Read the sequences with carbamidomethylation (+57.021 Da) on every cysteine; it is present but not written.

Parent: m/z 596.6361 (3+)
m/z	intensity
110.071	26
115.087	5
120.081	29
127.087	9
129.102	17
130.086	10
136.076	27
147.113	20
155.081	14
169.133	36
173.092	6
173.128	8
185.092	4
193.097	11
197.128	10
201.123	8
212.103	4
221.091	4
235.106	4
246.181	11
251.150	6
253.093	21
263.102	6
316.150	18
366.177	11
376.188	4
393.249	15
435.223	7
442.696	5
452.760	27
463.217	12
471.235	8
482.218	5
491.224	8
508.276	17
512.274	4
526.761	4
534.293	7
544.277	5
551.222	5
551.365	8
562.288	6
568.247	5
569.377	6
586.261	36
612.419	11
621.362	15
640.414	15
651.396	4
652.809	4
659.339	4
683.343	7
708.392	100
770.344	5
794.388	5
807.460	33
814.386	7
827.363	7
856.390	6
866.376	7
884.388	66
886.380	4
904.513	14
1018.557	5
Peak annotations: y1 +K 147.113, y2 +V 246.181, y3 +F 393.249, y3²⁺ 197.128, y4 +D 508.276, y5 +L 621.362, y6 +S 708.392, y7 +V 807.460, y8 +P 904.513, y8²⁺ 452.760, y10 +GG 1018.557, y13²⁺ +DPS 659.339, b2 +GY 221.091, b4 +IH 471.235, b5 +D 586.261, b7 +PS 770.344, b8 +G 827.363, b9 +G 884.388, b9²⁺ 442.696, b10²⁺ +P 491.224, y1-H2O 129.102, y1-NH3 130.086, b5-H2O 568.247, b9-H2O 866.376, b10-H2O²⁺ 482.218, a2 193.097, a9 856.390, int GP-CO 127.087, int GP 155.081, int SL-CO 173.128, int PS 185.092, int SL 201.123, int GGP 212.103, int DF-CO 235.106, int IH 251.150, int HD 253.093, int DF 263.102, int SLD 316.150, int IHD 366.177, int LDF 376.188, int SLDF 463.217, int PVSLD 512.274, immonium H 110.071, immonium F 120.081, immonium Y 136.076
Likeliest peptide: GYIHDPSGGPVSLDFVK (prob. 0.99)
Formula: C82H122N20O25
Monoisotopic mass: 1786.8890 Da
Mass error: -1.4 ppm
Precursor neutral mass: 1786.886 Da
Peptide ends: one end was not made by the enzyme
Residues the ladder does not order: G1-Y2, I3-H4, P6-S7

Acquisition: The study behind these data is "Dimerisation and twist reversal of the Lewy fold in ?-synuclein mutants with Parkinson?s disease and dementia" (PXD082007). Sample from Homo sapiens. Sample conditions: material: brain; extract: sarkosyl-insoluble fraction; method: label-free LC-MS/MS, Q Exactive Plus. The sample was digested using trypsin. Fragmentation method: HCD.